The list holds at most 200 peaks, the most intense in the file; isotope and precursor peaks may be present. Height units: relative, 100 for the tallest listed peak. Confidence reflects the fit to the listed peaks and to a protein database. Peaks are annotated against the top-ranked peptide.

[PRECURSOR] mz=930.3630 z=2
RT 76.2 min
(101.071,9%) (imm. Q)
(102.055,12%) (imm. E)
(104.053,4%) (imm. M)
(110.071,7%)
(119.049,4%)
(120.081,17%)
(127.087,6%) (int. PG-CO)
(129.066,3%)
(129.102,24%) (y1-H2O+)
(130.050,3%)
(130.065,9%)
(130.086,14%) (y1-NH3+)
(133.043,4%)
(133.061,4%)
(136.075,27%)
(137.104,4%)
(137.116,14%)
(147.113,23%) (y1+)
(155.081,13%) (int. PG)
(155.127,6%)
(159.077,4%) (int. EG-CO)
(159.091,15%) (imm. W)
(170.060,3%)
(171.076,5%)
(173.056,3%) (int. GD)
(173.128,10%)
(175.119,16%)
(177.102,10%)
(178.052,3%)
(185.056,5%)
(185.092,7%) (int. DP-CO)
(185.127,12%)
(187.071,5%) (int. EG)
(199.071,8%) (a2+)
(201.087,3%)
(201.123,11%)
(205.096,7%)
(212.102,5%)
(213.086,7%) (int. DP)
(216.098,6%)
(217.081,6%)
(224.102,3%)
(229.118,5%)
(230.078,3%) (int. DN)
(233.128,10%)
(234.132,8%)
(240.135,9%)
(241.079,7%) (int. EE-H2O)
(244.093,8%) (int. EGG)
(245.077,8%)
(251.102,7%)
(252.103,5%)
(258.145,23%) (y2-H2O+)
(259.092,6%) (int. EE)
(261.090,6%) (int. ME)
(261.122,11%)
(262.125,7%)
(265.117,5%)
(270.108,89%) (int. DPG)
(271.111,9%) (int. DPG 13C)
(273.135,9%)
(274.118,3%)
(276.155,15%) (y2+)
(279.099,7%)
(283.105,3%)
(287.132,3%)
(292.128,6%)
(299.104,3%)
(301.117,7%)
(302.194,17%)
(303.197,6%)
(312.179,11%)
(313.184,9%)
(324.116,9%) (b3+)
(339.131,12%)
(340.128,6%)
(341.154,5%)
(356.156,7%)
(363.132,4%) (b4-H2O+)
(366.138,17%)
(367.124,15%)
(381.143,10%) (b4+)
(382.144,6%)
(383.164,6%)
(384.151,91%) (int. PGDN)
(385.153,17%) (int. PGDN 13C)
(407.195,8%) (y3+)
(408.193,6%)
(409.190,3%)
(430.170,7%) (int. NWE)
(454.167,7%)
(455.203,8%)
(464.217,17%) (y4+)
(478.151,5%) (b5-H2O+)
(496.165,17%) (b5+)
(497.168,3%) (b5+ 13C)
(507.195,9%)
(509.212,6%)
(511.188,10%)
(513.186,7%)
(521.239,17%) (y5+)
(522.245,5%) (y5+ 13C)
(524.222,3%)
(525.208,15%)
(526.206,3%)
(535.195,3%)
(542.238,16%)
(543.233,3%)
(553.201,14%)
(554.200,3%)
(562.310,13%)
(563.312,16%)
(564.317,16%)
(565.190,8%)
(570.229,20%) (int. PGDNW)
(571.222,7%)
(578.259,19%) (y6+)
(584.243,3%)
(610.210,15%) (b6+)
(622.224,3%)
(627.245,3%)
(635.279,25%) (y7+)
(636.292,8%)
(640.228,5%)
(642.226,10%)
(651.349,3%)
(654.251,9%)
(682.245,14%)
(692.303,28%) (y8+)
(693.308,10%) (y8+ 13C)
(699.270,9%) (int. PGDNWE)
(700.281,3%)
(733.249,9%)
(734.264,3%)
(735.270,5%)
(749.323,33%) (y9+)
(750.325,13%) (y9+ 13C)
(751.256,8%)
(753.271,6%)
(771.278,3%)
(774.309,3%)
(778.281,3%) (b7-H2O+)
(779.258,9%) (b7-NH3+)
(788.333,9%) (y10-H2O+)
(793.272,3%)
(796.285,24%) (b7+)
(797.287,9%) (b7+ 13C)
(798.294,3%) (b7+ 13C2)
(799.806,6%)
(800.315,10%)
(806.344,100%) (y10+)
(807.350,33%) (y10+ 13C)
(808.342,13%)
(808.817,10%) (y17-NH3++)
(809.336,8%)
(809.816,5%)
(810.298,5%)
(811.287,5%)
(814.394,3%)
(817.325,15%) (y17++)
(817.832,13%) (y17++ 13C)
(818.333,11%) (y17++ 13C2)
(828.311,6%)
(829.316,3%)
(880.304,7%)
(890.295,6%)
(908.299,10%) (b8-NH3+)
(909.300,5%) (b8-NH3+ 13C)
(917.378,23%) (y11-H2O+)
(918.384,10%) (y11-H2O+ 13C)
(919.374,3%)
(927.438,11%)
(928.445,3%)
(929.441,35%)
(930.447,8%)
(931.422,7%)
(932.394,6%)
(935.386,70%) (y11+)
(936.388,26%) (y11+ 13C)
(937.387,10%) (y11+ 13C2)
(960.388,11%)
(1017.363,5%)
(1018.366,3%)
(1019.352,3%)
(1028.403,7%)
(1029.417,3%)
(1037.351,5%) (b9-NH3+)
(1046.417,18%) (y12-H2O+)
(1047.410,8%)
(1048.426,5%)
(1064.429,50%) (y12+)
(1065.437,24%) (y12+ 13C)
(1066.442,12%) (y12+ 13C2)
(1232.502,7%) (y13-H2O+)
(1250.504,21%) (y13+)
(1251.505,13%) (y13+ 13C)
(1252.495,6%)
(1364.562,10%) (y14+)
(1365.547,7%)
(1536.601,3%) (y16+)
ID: (pyro)-QDPGDNWEEGGGGGGGMEK
Estimated probability: 99%
Chemical formula: C75H106N22O32S; Calculated mass: 1858.7064 Da; Error: +2.7 ppm; Share of listed intensity explained: 58%; Bond coverage: 17 of 18; Source protein: Protein CDV3 homolog (CDV3, Q9UKY7); Species: Homo sapiens; Precursor neutral mass: 1858.711 Da; Residues the ladder does not order: Q1-D2

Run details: Origin (species): Homo sapiens. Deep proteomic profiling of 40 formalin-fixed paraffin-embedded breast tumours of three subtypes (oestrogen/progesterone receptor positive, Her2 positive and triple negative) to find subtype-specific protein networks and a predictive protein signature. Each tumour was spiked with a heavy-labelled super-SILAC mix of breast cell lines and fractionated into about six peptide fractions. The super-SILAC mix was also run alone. Sample details: material: breast tumour tissue (FFPE) spiked with super-SILAC mix. Proteins were subjected to digestion with trypsin. Ion dissociation was performed by HCD.